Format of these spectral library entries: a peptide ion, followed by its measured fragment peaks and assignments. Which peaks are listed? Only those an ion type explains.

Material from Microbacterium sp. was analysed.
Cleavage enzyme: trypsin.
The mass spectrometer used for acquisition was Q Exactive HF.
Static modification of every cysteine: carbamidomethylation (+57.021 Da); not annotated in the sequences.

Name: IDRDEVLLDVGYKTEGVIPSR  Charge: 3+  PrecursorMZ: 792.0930
[
175.12;0.15 y1
185.09;0.02 internal PS
187.11;0.03 internal DV-CO
203.10;0.01 internal TE-CO
215.10;0.02 internal DV
227.17;0.02 internal LL
229.12;0.06 b2
231.10;0.02 internal TE
272.12;0.03 internal DVG
292.16;0.13 internal YK
320.16;0.02 internal VGY
349.19;0.03 internal GYK
359.20;0.48 y3
385.21;0.03 b3
387.19;0.03 internal TEGV
472.29;0.20 y4
493.78;0.04 y9++
500.25;0.06 b4
535.28;0.02 b9++
535.78;0.02 b9++ iso1
571.36;0.07 y5
575.32;0.01 y10++
603.83;0.01 y11++
628.38;0.51 y6
653.36;0.11 y12++
728.36;0.19 b6
739.41;0.04 y7-H2O
757.42;0.39 y7
786.42;0.02 precursor-NH3+++
813.44;0.03 a7
814.45;0.04 a7 iso1
824.42;0.01 b7-NH3
840.46;0.07 y8-H2O
841.44;0.36 b7
858.47;1.00 y8
926.53;0.04 a8
954.53;0.14 b8
986.56;0.27 y9
1069.55;1.00 b9
1149.63;0.09 y10
1168.62;0.17 b10
1189.62;0.02 y11-NH3
1197.65;0.01 a11
1206.65;0.21 y11
1225.64;0.34 b11
1305.71;0.03 y12
1360.71;0.12 a12
1388.70;0.25 b12
1420.74;0.06 y13
1516.80;0.03 b13
]
ID confidence: 99%